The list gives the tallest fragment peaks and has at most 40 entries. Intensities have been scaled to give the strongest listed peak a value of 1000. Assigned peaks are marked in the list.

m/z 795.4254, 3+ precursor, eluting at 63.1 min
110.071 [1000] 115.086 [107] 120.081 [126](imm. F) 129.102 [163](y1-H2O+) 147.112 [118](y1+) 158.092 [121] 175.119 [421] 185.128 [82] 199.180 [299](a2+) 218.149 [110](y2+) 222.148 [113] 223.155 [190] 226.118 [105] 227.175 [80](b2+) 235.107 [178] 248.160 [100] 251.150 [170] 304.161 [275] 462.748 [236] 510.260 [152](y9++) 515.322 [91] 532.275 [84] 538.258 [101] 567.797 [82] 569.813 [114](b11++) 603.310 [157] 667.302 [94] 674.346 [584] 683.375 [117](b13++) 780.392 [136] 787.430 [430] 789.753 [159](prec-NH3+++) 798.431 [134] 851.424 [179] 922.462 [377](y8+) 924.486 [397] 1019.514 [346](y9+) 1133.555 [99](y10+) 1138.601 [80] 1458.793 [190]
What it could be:
- LIGDAAK[+57.0215]NQVALNPQNTVFDAK, probability 25%
- [+57.0215]-LIGDAAKNQVALNPQNTVFDAK, probability 5%
Same sequence; the site is what is uncertain.

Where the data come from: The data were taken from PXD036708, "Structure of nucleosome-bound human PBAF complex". Origin (species): Homo sapiens. Sample details: strain: Expi293F; material: purified recombinant PBAF complex bound to acetylated nucleosome; treatment: DSS cross-linking with ADP-BeF3. Protease: trypsin. How were the spectra acquired? On Q Exactive, using HCD.